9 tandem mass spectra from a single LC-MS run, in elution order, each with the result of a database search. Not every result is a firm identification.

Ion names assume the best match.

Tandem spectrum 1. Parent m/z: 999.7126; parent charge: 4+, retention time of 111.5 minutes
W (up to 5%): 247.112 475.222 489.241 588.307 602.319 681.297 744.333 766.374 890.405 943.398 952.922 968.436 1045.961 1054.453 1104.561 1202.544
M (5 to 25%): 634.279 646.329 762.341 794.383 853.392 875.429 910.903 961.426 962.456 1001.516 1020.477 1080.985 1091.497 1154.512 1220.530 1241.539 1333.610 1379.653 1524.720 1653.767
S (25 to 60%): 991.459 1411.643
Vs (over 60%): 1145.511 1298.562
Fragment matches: -
Interpretation: unidentified
A peptide near this m/z would explain some peaks: REEHEIPEPTETQEDTPAAEPSSTLEESLQDDTQR [z=4] - 634.279 (y5); 681.297 (b5); 762.341 (y6); 794.383 (b6); 962.456 (y8); 1020.477 (b8); 1091.497 (y9)

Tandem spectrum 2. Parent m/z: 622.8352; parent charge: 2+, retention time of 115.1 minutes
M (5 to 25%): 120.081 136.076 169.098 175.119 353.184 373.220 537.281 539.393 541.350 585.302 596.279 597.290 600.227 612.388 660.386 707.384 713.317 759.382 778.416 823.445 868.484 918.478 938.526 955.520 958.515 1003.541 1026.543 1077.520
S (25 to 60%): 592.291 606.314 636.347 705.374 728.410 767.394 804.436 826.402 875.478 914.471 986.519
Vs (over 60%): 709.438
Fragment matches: 175.119 (y1); 373.220 (y3); 585.302 (y5); 868.484 (y8); 955.520 (y9); 1026.543 (y10); 120.081 (imm. F)
Interpretation: FAASGLLPDPTR (0.85) / another sequence or form (0.15)
Chemical formula: C56H89N15O17; Bonds covered: 6 of 11

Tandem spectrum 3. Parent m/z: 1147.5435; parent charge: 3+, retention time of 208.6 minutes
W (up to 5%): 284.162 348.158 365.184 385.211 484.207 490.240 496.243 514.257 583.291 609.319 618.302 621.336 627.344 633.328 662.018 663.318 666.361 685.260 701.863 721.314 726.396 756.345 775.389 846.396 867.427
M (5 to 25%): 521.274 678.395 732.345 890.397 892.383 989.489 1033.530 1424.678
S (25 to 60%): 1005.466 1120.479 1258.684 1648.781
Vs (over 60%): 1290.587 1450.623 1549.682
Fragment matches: -
Interpretation: no peptide assigned

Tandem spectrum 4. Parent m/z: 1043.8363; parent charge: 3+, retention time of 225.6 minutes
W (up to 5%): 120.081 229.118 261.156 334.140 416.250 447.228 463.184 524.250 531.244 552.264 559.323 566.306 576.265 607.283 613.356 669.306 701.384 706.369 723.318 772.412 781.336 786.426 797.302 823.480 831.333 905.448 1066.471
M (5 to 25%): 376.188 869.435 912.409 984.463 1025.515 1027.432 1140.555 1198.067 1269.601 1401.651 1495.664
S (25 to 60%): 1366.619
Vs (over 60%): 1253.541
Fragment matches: -
Interpretation: unassigned

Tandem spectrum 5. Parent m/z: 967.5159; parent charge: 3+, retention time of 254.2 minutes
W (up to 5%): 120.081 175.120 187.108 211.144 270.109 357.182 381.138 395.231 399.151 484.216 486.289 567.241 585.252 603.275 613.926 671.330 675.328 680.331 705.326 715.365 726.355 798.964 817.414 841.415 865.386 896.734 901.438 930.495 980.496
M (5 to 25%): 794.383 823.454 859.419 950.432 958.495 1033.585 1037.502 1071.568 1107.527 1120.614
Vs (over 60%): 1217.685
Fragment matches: -
Interpretation: unknown

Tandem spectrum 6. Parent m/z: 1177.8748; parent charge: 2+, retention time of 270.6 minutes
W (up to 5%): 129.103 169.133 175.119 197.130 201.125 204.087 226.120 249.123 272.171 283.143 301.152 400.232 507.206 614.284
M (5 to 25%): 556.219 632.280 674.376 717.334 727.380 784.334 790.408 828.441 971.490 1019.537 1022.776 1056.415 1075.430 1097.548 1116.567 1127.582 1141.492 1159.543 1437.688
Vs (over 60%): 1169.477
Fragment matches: -
Interpretation: no reliable match

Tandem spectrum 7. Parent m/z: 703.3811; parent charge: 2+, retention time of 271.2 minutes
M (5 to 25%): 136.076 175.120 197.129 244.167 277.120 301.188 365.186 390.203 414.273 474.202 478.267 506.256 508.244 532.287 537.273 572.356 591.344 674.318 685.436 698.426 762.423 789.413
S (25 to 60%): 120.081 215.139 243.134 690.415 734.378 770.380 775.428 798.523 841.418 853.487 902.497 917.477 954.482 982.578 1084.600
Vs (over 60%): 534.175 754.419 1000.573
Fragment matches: 365.186 (y3); 478.267 (y4); 591.344 (y5); 754.419 (y6); 917.477 (y7); 243.134 (b2); 301.188 (y3-CH4SO); 414.273 (y4-CH4SO); 690.415 (y6-CH4SO); 853.487 (y7-CH4SO); 215.139 (a2); 474.202 (int. FYY); 537.273 (int. YLIM[+15.9949]); 120.081 (imm. F); 136.076 (imm. Y)
Interpretation: ELVFYYLIM[+15.9949]AK (0.70) / another sequence or form (0.30)

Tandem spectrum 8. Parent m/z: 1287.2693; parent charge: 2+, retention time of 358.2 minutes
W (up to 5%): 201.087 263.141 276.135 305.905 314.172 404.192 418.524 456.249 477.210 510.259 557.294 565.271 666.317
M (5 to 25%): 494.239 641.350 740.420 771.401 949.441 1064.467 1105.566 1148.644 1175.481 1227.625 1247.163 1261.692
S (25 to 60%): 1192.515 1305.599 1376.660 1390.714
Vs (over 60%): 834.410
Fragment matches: 1148.644 (y9)
Interpretation: RLLKFLHIFGSLLPRPSFLYR (0.60) / another sequence or form (0.40)

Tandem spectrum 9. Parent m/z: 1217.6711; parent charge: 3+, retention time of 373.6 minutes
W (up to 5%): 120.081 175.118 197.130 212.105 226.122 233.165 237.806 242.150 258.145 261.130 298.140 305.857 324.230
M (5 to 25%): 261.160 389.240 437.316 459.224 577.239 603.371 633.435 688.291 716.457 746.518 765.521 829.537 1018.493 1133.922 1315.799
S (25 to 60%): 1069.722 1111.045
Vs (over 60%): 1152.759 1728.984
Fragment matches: -
Interpretation: no peptide assigned
A peptide near this m/z would explain some peaks: FLESVEGNQNYPLLLLTLLEK [z=2] - 261.160 (b2); 389.240 (y3); 603.371 (y5); 716.457 (y6); 829.537 (y7); 1152.759 (y10); 1728.984 (y15)

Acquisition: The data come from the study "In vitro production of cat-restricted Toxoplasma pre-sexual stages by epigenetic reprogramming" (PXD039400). Species listed for the study: Homo sapiens and Toxoplasma gondii RH. Sample conditions: strain: RH AP2XII-1 mAID / AP2XI-2 mAID; material: infected human foreskin fibroblast cells; genotype: AP2XII-1 and AP2XI-2 conditional double knockdown (auxin-inducible degron); treatment: indole-3-acetic acid (AP2 depletion); time: 48 h; medium: DMEM with 10% fetal bovine serum. Protein digestion was performed with trypsin. Which instrument? Q Exactive HF.